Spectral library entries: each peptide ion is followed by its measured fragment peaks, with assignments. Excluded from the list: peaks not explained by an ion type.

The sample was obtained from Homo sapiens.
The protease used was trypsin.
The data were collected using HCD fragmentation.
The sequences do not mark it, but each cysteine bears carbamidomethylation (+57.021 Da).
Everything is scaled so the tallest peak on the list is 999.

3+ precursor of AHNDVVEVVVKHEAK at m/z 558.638
102.056[229] "E immonium",110.072[268] "H immonium",129.103[596] "y1-H2O",130.086[136] "y1-NH3",147.113[250] "y1",181.109[231] "a2"
200.140[245] "y2-H2O",209.104[999] "b2",218.150[383] "y2",230.078[170] "int. ND",267.109[103] "int. HE",323.146[91] "b3"
329.147[272] "int. NDV",383.182[84] "b7++",405.744[97] "y7++",438.173[139] "b4",455.279[120] "y8++",484.251[369] "y4"
519.800[85] "y9++",534.960[362] "y14+++",537.242[325] "b5",612.347[196] "y5",618.864[81] "y11++",636.309[217] "b6"
711.421[402] "y6",728.890[190] "b13++",733.409[332] "y13++",765.351[462] "b7",810.483[257] "y7",864.419[204] "b8"
909.544[120] "y8",963.480[101] "b9",1038.600[142] "y9",1137.650[75] "y10"
Confidence: 0.99